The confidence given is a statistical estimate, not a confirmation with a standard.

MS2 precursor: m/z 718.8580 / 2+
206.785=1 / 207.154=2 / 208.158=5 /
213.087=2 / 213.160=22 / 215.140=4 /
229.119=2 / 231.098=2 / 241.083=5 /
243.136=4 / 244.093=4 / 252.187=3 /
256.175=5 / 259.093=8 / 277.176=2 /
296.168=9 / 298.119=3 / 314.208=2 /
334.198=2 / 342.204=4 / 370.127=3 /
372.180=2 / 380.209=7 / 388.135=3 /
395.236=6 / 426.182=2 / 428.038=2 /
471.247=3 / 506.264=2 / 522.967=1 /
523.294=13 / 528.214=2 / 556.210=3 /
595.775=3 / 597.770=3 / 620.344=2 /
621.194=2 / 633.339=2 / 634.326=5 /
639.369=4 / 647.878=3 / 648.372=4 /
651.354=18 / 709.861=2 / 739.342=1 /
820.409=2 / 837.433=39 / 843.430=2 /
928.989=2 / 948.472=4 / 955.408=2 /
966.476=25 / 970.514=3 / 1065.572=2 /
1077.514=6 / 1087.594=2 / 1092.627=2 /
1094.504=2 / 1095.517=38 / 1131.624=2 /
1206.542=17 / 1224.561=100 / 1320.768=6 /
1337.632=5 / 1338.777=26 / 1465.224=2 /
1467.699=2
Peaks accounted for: 296.168: y2 +DR[+6.0201], 395.236: y3 +V, 523.294: y4 +Q, 651.354: y5 +Q, 837.433: y6 +W, 966.476: y7 +E, 1095.517: y8 +E, 1224.561: y9 +E, 213.160: b2 +VI, 342.204: b3 +E, 471.247: b4 +E, 506.264: y4-NH3, 633.339: y5-H2O, 634.326: y5-NH3, 820.409: y6-NH3, 948.472: y7-H2O, 1077.514: y8-H2O, 1206.542: y9-H2O, 314.208: a3, 709.861: p-H2O 2+, 215.140: internal-IE-CO, 231.098: internal-EE-CO, 241.083: internal-EE-H2O, 243.136: internal-IE, 259.093: internal-EE, 370.127: internal-EEE-H2O, 372.180: internal-IEE, 388.135: internal-EEE
Potential peptides:
* VIEEEWQQVDR[+6.0201] (prob. 0.99)
Modifications: a heavy SILAC label on R11
Molecular formula: C56[13C]6H95N17O22
Precursor mass error: -1.7 ppm
Intensity explained: 74%
Precursor neutral mass: 1435.701 Da
Order not fixed by the main ion series: V1-I2, D10-R11

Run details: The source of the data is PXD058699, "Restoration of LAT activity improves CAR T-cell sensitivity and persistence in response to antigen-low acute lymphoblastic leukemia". Taxon: Homo sapiens. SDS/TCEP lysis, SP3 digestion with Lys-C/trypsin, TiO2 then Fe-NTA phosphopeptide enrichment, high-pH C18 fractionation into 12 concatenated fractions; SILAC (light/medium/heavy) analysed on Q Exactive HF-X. Proteins were proteolysed with trypsin. Mass spectrometer: Q Exactive HF-X. The peak lists were processed by MaxQuant, which moves fragments of known charge to their 1+ m/z.